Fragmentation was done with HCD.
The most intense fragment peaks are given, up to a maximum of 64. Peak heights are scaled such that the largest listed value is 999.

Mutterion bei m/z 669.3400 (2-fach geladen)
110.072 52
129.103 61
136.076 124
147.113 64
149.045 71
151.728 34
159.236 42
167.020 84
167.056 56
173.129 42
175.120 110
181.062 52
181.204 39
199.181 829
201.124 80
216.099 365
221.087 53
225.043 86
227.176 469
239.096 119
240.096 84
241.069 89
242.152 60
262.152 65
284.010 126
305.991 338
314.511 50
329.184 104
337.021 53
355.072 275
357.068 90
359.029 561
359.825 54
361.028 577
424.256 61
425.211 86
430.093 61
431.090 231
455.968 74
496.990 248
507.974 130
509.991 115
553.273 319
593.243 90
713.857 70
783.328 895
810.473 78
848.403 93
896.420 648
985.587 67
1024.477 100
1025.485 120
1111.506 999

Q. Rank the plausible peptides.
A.
- LLSQLDDQYSR: 99%

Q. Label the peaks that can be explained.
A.
immonium Y 136.076
internal-LS-CO 173.129
y1 175.120
a2 199.181
internal-LS 201.124
internal-SQ 216.099
b2 227.176
internal-QL 242.152
y2 262.152
internal-LSQ 329.184
b4-H2O 424.256
y3 425.211
y4 553.273
y6 783.328
y7 896.420
y8 1024.477
y8 M+1 1025.485
y9 1111.506